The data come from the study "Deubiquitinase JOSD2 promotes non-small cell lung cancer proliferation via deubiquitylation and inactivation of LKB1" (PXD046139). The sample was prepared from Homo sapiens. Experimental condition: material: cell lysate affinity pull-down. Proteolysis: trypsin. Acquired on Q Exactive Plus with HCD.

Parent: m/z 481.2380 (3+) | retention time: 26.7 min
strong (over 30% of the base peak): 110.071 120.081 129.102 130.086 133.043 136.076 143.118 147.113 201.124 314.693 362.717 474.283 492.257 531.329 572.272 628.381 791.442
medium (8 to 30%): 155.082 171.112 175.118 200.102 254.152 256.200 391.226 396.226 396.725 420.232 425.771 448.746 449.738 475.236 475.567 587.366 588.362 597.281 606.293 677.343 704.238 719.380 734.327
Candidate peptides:
1. QAVC[+57.0215]SN[+0.9840]GHIWLR, 0.98
Molecular formula: C62H96N20O18S
Monoisotopic mass: 1440.6932 Da
Precursor error: -0.7 ppm
Matched intensity: 28%
Backbone bonds with an ion: 8 of 11
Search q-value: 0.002
From protein: General transcription factor 3C polypeptide 4 (GTF3C4, Q9UKN8)
Location: 761-772
Measured neutral mass: 1440.692 Da
Order taken from the database: Q1-A2, S5-N6, W10-L11
Peaks accounted for:
* 175.118 = y1
* 474.283 = y3
* 587.366 = y4
* 362.717 = y5^2
* 391.226 = y6^2
* 492.257 = y8^2
* 572.272 = y9^2
* 200.102 = b2
* 475.236 = precursor-18^3
* 475.567 = precursor-17^3
* 110.071 = imm. H
* 133.043 = imm. C(cam)